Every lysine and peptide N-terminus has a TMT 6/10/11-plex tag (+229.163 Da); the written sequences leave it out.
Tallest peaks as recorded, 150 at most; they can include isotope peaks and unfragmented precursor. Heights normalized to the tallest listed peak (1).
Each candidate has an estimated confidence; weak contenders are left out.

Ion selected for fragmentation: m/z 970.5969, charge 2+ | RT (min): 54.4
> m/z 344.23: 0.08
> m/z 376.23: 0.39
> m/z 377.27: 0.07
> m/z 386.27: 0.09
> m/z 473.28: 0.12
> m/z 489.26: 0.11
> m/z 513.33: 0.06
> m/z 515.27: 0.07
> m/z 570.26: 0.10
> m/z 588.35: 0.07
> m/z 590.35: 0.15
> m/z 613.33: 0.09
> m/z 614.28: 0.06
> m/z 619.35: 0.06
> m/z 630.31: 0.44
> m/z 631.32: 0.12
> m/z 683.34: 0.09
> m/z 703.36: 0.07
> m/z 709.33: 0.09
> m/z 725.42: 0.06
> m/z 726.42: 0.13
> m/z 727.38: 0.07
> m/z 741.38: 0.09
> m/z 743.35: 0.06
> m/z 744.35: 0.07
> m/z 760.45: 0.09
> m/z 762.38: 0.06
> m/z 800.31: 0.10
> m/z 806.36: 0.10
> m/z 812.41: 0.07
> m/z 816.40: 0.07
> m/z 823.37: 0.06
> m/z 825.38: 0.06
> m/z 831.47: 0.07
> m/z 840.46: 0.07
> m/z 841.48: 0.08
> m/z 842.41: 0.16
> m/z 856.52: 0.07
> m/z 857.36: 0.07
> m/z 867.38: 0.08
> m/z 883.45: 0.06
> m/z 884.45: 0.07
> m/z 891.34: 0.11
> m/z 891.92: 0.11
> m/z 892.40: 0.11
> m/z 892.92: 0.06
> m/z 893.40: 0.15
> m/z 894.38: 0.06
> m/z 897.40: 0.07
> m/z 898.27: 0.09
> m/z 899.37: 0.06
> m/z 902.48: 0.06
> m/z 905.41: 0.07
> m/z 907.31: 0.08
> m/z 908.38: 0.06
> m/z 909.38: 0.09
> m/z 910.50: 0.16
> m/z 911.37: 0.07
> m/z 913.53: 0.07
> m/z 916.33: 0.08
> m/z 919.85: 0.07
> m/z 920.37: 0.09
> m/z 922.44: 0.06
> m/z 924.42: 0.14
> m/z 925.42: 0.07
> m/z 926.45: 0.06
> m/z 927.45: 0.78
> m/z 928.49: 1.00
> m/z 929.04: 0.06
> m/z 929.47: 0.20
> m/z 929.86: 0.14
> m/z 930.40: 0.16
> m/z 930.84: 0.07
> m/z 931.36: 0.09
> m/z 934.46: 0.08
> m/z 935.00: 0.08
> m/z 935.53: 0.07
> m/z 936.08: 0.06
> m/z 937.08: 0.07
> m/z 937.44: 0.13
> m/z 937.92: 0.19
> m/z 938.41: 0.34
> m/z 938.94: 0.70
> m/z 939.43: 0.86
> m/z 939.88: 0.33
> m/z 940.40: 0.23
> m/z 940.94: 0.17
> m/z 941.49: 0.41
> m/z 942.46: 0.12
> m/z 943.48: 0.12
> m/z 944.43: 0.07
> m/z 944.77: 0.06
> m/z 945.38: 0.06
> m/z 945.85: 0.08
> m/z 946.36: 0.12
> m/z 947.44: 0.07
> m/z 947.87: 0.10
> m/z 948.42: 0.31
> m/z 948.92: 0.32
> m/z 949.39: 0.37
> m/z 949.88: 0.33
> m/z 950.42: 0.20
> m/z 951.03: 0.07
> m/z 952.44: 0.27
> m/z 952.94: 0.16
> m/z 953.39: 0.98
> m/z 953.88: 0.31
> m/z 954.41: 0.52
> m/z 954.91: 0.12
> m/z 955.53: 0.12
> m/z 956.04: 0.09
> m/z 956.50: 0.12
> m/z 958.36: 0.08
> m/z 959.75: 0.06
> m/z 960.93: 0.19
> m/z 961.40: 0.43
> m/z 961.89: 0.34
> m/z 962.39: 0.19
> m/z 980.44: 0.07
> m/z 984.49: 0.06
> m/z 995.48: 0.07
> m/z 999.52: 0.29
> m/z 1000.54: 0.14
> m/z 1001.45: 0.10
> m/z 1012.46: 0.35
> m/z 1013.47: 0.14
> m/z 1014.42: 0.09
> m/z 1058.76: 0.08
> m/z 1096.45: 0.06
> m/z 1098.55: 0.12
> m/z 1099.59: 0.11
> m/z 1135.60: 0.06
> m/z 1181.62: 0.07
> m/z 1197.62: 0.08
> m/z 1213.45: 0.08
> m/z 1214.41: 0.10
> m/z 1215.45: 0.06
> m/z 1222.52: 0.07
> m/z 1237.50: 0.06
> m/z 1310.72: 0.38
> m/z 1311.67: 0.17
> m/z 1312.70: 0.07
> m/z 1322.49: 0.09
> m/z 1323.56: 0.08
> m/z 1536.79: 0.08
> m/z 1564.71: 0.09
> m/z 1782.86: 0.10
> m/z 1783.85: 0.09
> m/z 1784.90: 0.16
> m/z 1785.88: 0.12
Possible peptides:
1) REDLVVAPAGITLK (prob. 99%)
Modified residues: only the fixed ones; Formula: C82[13C]8H156N20[15N]2O24; Monoisotopic mass: 1939.1872 Da; Mass error: -4.1 ppm; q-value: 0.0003; Source protein: Inosine-5'-monophosphate dehydrogenase 2 (IMPDH2, P12268); Protein's organism: Homo sapiens; Measured neutral mass: 1939.179 Da
Assigned peaks: y1 376.23, y1+i 377.27, b1 386.27, y2 489.26, b2 515.27, y3 590.35, b3 630.31, b3+i 631.32, y4 703.36, b4-H2O 725.42, b12^2 or b4-NH3 726.42, y5 760.45, b5-NH3 825.38, y6 831.47, b5 842.41, y7-H2O 910.50, y7-H2O+i 911.37, a6 913.53, b6-NH3 924.42, b6-NH3+i 925.42, y7 928.49, b6 941.49, b6+i 942.46, p-H2O^2 961.40, a7 984.49, b7-NH3 995.48, y8 999.52, y8+i 1000.54, b7 1012.46, b7+i 1013.47, y9 1098.55, y10 1197.62, b10 1237.50, y11 1310.72, y11+i 1311.67, b13 1564.71

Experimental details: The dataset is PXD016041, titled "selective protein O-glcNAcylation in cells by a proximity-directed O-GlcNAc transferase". The origin of the sample is Homo sapiens. Digestion of the proteins employed trypsin. MS2 spectra: CID, acquired on LTQ Orbitrap. MS2 resolution: low (0.5 m/z tolerance).